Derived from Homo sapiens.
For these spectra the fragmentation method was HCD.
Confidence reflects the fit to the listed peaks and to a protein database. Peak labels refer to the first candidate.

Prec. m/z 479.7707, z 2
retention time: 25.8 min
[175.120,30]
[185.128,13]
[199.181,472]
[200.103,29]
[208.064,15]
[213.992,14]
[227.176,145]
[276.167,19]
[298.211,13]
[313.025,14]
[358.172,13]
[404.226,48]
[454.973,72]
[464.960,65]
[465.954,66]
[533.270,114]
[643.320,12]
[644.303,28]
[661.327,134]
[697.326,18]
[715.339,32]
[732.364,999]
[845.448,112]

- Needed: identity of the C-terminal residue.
  R = arginine.

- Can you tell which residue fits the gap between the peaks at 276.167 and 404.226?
  The gap comes to 128.059. The residue that fits is glutamine (Q), residue mass 128.059.

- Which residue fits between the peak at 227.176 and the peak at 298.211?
  gap=71.035; residue=alanine (A); residue mass=71.037

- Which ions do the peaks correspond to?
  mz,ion
732.364,y6
199.181,a2
227.176,b2
661.327,y5
533.270,y4
845.448,y7
404.226,y3
715.339,y6-NH3
175.120,y1
200.103,AQ internal
644.303,y5-NH3
276.167,y2
358.172,y6-NH3²⁺
185.128,IA internal
298.211,b3
643.320,y5-H2O

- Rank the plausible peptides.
  IIAQEQTR
Probability correct: 0.99

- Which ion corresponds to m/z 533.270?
  m/z 533.270 = y4; the last 4 residues (EQTR), charge 1+.

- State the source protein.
  Dihydropyrimidinase-related protein 3 (DPYSL3, Q14195), residues 204 to 211.

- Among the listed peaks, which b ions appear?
  b2 and b3.